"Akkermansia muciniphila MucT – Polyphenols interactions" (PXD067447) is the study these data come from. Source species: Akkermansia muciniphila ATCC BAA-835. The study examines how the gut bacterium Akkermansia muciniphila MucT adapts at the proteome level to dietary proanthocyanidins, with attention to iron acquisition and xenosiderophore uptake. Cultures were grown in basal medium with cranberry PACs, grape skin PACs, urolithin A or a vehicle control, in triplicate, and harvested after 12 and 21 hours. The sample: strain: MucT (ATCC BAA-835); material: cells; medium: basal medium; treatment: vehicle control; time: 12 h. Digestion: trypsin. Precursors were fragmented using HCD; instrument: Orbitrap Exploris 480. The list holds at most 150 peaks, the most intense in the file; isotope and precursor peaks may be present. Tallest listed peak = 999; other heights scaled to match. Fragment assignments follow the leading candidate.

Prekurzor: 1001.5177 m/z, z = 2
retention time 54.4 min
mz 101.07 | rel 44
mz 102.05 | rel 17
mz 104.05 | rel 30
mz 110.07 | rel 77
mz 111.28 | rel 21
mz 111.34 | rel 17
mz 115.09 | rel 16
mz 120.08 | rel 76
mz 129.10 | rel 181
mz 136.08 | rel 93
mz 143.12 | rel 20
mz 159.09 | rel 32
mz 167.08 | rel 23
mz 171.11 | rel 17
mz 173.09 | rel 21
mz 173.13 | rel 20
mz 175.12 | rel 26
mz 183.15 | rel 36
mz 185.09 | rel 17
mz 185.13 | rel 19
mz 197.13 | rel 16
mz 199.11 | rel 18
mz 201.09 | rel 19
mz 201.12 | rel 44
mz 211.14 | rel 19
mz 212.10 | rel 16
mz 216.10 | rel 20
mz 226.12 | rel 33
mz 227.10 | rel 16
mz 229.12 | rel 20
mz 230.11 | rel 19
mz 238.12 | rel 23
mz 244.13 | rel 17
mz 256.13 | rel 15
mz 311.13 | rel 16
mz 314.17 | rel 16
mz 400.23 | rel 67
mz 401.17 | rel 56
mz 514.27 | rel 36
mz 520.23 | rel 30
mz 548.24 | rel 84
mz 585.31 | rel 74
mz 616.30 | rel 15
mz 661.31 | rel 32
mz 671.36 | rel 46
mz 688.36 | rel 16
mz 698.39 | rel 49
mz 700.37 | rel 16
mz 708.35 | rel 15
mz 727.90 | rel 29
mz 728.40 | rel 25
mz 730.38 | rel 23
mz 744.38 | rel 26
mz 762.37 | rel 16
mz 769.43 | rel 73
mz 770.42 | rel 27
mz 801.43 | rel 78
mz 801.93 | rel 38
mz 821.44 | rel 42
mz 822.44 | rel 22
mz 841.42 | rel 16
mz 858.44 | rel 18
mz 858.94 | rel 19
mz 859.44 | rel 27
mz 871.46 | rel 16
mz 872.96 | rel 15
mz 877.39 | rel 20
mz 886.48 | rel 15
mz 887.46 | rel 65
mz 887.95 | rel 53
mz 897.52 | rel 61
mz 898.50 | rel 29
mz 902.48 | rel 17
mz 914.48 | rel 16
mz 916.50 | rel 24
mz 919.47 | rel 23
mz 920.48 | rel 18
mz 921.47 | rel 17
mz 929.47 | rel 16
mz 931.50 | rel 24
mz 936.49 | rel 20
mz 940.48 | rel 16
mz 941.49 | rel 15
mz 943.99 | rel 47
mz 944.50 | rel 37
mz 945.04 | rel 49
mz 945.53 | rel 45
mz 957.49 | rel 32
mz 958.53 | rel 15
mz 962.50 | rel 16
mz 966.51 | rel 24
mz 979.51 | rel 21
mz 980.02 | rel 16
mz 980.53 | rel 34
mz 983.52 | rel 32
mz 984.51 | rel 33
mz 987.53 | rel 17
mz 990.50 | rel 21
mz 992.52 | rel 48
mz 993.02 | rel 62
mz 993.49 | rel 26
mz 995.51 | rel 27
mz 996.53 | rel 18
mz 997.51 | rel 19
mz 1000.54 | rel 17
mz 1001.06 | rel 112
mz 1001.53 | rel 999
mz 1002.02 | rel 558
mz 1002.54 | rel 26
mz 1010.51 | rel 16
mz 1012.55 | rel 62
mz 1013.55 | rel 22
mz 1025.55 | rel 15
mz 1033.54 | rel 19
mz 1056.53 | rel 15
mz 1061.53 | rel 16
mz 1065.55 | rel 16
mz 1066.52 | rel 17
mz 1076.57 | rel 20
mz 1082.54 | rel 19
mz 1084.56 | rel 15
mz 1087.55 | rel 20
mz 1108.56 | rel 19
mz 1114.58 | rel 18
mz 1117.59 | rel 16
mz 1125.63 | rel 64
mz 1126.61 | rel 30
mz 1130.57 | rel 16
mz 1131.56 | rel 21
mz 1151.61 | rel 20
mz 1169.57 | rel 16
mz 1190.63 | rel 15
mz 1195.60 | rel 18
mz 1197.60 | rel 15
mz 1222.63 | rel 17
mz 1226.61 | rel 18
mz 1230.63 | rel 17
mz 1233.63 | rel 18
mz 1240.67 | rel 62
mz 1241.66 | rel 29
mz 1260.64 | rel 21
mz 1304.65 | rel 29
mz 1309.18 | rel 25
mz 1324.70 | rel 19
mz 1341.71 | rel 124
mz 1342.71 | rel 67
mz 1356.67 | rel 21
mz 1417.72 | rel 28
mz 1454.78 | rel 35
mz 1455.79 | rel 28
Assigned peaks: 175.12 -> y1+ +R, 400.23 -> y4+ +PAG, 514.27 -> y5+ +N, 585.31 -> y6+ +A, 698.39 -> y7+ +I, 769.43 -> y8+ +A, 897.52 -> y9+ +K, 1012.55 -> y10+ +D, 1125.63 -> y11+ +L, 1240.67 -> y12+ +D, 1341.71 -> y13+ +T, 671.36 -> y13++, 1454.78 -> y14+ +I, 727.90 -> y14++, 801.43 -> y15++ +F, 887.46 -> y17++ +GD, 943.99 -> y18++ +L, 229.12 -> b2+ +DL, 401.17 -> b4+ +GD, 548.24 -> b5+ +F, 661.31 -> b6+ +I, 762.37 -> b7+ +T, 877.39 -> b8+ +D, 1304.65 -> b12+, 1417.72 -> b13+ +I, 995.51 -> y10-NH3+, 1222.63 -> y12-H2O+, 1324.70 -> y13-NH3+, 700.37 -> b13-H2O++, 841.42 -> b16-H2O++, 201.12 -> a2+, 992.52 -> prec-H2O++, 143.12 -> LG-CO internal, 171.11 -> LG internal, 185.13 -> AI internal, 212.10 -> NP internal, 226.12 -> PAG internal, 244.13 -> DK internal, 120.08 -> Imm-F, 728.40 -> y14++ M+1, 801.93 -> y15++ M+1, 887.95 -> y17++ M+1, 944.50 -> y18++ M+1, 996.53 -> y10-NH3+ M+1, 1013.55 -> y10+ M+1, 1342.71 -> y13+ M+1
Match: DLGDFITDLDKAIANPAGR
Reliability: very high, 99%
Modified residues: none
Molecular formula: C87H140N24O30
Theoretical neutral mass: 2001.0167 Da
Error: +2.1 ppm
Intensity explained: 32%
Backbone bonds with an ion: 15 of 18
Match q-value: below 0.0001
From protein: Serine/threonine protein kinase (Amuc_0196, B2UM91)
Protein positions: 246-264
Taxon: Akkermansia muciniphila
Order not fixed by the main ion series: G3-D4, P16-G18